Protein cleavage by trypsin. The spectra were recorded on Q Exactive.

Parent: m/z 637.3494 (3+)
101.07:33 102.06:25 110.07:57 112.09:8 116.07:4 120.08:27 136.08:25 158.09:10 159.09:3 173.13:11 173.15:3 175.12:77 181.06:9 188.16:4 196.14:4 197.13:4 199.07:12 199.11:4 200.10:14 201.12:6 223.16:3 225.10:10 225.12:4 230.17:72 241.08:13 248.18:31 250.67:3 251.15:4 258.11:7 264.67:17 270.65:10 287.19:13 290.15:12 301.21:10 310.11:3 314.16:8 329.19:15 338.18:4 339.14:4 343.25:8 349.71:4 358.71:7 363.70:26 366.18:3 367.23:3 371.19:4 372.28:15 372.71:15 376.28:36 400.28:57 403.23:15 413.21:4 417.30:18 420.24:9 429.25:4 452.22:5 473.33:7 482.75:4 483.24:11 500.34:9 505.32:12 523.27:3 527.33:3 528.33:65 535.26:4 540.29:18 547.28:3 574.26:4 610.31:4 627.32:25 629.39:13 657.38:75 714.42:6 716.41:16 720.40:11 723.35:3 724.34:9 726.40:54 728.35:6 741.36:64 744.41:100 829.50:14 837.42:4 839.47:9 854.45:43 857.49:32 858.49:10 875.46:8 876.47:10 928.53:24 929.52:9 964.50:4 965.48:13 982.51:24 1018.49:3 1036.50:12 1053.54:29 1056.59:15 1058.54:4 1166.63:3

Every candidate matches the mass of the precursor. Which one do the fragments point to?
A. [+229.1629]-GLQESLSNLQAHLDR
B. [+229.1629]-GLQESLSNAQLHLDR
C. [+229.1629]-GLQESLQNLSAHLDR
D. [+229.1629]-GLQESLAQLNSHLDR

[+229.1629]-GLQESLAQLNSHLDR, choice D. The b and y ion matches total 14 for A, 14 for B, 14 for C and 21 for D.

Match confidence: high
Identified fragments: 101.07: Q immonium, 102.06: E immonium, 110.07: H immonium, 112.09: R-NH3 immonium, 158.09: y(1)-NH3+, 173.13: int. SL-CO, 175.12: y(1)+, 200.10: int. AQ, 201.12: int. SL, 223.16: int. HL-CO, 225.10: int. SH, 230.17: whole tag, 251.15: int. HL, 258.11: int. QE, 270.65: y(4)++, 287.19: b(1)+, 290.15: y(2)+, 314.16: y(5)++, 338.18: int. SHL, 339.14: int. NSH, 366.18: int. HLD, 371.19: y(6)++, 372.28: a(2)+, 400.28: b(2)+, 403.23: y(3)+, 482.75: y(8)-H2O++, 483.24: y(8)-NH3++, 500.34: a(3)+, 523.27: y(4)-NH3+, 528.33: b(3)+, 540.29: y(4)+, 627.32: y(5)+, 657.38: b(4)+, 716.41: a(5)+, 723.35: y(6)-H2O+, 724.34: y(6)-NH3+, 726.40: b(5)-H2O+, 741.36: y(6)+, 744.41: b(5)+, 829.50: a(6)+, 837.42: y(7)-NH3+, 854.45: y(7)+, 857.49: b(6)+, 928.53: b(7)+, 964.50: y(8)-H2O+, 965.48: y(8)-NH3+, 982.51: y(8)+, 1053.54: y(9)+, 1056.59: b(8)+, 1166.63: y(10)+